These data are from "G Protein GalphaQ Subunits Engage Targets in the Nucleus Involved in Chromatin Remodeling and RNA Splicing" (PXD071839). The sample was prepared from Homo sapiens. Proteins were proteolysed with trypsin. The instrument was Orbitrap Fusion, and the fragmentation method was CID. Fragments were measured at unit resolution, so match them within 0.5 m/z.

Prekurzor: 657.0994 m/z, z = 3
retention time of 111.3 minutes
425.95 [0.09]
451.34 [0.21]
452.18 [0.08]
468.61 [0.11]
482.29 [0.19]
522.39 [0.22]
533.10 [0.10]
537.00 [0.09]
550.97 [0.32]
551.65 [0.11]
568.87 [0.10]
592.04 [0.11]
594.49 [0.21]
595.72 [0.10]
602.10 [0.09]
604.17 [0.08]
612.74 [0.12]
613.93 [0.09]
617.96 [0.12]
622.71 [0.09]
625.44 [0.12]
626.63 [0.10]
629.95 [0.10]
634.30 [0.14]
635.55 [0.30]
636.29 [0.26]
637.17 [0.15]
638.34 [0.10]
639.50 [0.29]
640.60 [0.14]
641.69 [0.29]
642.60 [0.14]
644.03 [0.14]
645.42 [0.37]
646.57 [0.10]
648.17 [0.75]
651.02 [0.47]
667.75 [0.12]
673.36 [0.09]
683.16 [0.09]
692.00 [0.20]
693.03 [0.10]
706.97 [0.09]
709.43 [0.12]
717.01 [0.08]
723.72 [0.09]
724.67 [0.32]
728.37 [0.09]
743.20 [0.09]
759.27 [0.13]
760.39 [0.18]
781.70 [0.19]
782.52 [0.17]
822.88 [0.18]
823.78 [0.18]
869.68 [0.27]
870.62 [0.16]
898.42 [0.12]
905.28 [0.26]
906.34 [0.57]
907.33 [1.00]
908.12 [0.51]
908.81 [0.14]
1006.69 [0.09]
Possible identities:
1. [+304.2071]-K[+304.2071]LLHSFLAK[+304.2071] [near certain, 99%]
PTMs: a TMTpro tag on the N-terminus, a TMTpro tag on K1 and a TMTpro tag on K9 | Formula: C75[13C]21H160N16[15N]6O20 | Monoisotopic mass: 1968.2706 Da | Bonds covered: 7 of 8 | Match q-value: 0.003
Peak assignments: 550.97 -> b4^2; 724.67 -> b7^2; 635.55 -> y3; 522.39 -> y2; 451.34 -> y1; 594.49 -> b5^2; 1006.69 -> y6; 425.95 -> b2^2; 452.18 -> y1 iso1